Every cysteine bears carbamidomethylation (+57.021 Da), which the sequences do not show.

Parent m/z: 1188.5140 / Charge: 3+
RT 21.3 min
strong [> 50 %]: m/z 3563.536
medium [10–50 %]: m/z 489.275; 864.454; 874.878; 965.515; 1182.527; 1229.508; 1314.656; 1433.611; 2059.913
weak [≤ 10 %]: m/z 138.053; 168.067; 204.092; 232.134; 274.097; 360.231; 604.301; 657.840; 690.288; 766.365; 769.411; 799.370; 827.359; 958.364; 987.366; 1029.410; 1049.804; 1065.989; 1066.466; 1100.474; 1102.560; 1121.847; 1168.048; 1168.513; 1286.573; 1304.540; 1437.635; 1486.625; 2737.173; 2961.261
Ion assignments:
  360.23 y3
  489.28 y4
  604.30 y5
  690.29 b7
  766.37 y13²⁺
  827.36 b8
  864.45 y7
  874.88 y15²⁺
  965.52 y8
  987.37 b9
  1065.99 y19²⁺
  1100.47 b10
  1102.56 y9
  1182.53 p-H2O³⁺
  1229.51 b11
  1314.66 y11
  1433.61 b13
  1437.64 y25²⁺
  1486.63 b14-H2O
  2059.91 y18
  2737.17 y24
  2961.26 y26
  3563.54 p
Plausible peptides:
1) SLSEADSHCLEGFAPVDGCGCPDHTFLDEKGR (0.99)
Elemental formula: C148H223N43O54S3
Error: +0.4 ppm
Intensity explained: 75%
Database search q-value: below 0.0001
Source protein: Mucin-2 (MUC2, Q02817)
Position in protein: 680-711
Observed mass: 3562.520 Da
Order not fixed by the main ion series: S1-D6, G12-F13, P15-D17, G18-C19, G20-C21, P22-D23, F26-L27, K30-R32

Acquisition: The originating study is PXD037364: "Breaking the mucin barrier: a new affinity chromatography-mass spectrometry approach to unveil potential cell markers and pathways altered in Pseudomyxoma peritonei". The study covers Homo sapiens and Trypanosoma cruzi cruzi. Proteins were cut into peptides with trypsin. The experiment used TripleTOF 6600 as its mass spectrometer.